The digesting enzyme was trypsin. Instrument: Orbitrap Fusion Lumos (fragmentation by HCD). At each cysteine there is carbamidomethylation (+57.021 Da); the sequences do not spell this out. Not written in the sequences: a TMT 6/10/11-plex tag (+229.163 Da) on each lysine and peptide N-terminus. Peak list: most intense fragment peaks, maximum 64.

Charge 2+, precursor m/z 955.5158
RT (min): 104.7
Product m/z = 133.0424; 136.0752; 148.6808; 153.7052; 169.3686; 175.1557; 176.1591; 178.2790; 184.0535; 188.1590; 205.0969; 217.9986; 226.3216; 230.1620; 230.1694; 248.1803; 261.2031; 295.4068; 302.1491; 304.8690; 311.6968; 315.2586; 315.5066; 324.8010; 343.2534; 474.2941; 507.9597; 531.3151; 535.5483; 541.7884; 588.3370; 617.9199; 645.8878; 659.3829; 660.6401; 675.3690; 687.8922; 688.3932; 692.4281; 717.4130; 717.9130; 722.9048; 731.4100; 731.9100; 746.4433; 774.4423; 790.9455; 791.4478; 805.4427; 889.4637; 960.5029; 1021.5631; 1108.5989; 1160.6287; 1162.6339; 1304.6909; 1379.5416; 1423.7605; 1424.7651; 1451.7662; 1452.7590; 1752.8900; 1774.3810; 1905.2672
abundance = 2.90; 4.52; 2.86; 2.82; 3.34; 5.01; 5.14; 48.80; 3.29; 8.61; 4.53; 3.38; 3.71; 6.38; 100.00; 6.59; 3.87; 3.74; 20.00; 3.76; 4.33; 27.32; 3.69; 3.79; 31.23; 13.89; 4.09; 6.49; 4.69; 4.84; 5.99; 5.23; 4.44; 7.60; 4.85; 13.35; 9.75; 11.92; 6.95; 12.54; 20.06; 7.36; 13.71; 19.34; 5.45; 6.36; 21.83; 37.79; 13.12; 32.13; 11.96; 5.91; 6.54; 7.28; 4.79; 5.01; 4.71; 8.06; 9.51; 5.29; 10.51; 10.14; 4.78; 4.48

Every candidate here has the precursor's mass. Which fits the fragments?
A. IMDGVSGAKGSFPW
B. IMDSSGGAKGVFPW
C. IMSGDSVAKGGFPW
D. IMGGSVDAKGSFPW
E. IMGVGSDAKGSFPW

Answer: D, IMGGSVDAKGSFPW.

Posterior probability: 99%
Identified fragments: 205.0969 is y1 | 230.1694 is tag ion | 302.1491 is y2 | 315.2586 is a1 | 343.2534 is b1 | 474.2941 is b2 | 531.3151 is b3 | 588.3370 is b4 | 659.3829 is b9 2+ | 675.3690 is b5 | 687.8922 is b10 2+ | 688.3932 is b10 2+ 13C | 731.4100 is b11 2+ | 731.9100 is b11 2+ 13C | 746.4433 is a6 | 774.4423 is b6 | 889.4637 is b7 | 960.5029 is b8 | 1021.5631 is y7 | 1304.6909 is y10-H2O